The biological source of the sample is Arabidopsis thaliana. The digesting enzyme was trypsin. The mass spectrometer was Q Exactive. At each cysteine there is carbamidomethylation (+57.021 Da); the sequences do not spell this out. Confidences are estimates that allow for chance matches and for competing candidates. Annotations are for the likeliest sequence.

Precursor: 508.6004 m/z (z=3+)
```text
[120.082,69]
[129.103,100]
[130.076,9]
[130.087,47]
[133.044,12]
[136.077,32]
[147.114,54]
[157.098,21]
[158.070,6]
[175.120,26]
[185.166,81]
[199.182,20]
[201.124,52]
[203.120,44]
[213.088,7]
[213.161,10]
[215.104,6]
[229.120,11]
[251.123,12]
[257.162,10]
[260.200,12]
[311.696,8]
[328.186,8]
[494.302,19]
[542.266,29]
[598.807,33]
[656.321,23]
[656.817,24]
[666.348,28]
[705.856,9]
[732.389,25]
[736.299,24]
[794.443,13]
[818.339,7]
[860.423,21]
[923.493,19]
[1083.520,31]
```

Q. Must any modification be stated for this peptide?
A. Modifications to report: none.

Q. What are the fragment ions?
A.
120.08  Imm-F
129.10  y1-H2O
130.09  y1-NH3
133.04  Imm-C(cam)
147.11  y1
185.17  a2
201.12  internal DI-CO
213.16  b2
215.10  internal VD
229.12  internal DI
260.20  y2
328.19  b3
494.30  y4
542.27  y9++
598.81  y10++
656.32  y11++
656.82  y11++ 13C
666.35  y6
705.86  y12++
794.44  y7
923.49  y8
1083.52  y9

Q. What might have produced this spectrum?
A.
1) IVDICEKGDSFIK, probability 99%

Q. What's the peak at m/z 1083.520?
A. At m/z 1083.520 the ion is y9, which denotes the last 9 residues (CEKGDSFIK), charge 1+.

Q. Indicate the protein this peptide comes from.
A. ERBB-3 BINDING PROTEIN 1 (EBP1, Q96327), residues 47 to 59.

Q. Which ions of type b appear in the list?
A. b2 and b3.

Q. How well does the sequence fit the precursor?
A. Calc. m/z 508.5973, error +6.1 ppm.